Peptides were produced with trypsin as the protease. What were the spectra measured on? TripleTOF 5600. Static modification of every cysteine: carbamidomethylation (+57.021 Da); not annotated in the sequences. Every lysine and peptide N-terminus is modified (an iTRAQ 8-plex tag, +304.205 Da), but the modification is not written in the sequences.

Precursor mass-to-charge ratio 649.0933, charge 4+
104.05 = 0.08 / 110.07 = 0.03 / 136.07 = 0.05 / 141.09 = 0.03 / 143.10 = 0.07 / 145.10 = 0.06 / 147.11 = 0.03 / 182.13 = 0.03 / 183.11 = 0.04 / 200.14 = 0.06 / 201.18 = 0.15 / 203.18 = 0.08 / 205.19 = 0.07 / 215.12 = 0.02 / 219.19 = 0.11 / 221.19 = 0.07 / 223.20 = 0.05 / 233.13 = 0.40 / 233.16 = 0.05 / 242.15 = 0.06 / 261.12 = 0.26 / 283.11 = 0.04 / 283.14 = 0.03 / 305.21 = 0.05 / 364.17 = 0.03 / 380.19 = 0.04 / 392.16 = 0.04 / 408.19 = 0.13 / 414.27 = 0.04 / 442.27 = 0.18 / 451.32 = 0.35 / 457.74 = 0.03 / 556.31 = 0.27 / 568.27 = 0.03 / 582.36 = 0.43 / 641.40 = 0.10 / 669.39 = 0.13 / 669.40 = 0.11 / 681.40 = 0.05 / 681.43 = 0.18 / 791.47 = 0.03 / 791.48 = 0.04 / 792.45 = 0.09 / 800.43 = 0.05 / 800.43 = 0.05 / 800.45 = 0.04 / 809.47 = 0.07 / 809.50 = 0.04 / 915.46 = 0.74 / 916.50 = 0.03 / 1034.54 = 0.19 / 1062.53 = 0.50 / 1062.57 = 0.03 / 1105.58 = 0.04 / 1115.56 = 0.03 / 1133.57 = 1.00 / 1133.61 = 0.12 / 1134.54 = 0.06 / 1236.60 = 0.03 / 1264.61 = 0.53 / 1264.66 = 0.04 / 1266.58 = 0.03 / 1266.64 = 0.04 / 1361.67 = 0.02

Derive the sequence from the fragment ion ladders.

The precursor's neutral mass is 2592.344 Da, given m/z 649.0933 and charge 4+.

From the C-terminus, the y series, with water plus one proton (19.018) as its origin:
y1 451.32: +432.30 = K(+304.21)
y2 582.36: +131.04 = M
y3 681.43: +99.07 = V
What is left from the last y ion to MH+: 1911.92 = a gap that this step does not resolve

Stepping through the b ions from the N-terminus, beginning from a proton (1.007):
b1 442.27: +441.26 = H with the terminal +304.21
b2 556.31: +114.04 = N
b3 669.40: +113.09 = L/I
b4 800.43: +131.03 = M
b5 915.46: +115.03 = D
b6 1062.53: +147.07 = F
b7 1133.57: +71.04 = A
b8 1264.61: +131.04 = M
b9 1361.67: +97.06 = P

Across the two ladders, b 1361.67 to the complement of y 681.43: 551.26 = a gap that this step does not resolve

These singly charged ions give only part of the sequence: HNLMDFAMP<gap 551.26>VMK. Read L as L or I.

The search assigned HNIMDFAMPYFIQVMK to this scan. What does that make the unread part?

551.26: YFIQ, 551.274 by calculation
Total: 2592.352 Da calculated, 2592.344 Da from the precursor.

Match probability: 99%
Peak assignments: {"imm M": 104.05, "imm H": 110.07, "imm Y": 136.07, "internal PY-CO": 233.13, "internal IQ": 242.15, "internal PY": 261.12, "tag ion": 305.21, "internal PYF": 408.19, "a1": 414.27, "b1": 442.27, "y1": 451.32, "b2": 556.31, "y2": 582.36, "a3": 641.40, "b3": 669.40, "y3": 681.43, "y4-H2O": 791.48, "y4-NH3": 792.45, "b4": 800.43, "b5": 915.46, "a6": 1034.54, "b6": 1062.53, "a7": 1105.58, "b7-H2O": 1115.56, "b7": 1133.57, "b8": 1264.61, "b9": 1361.67}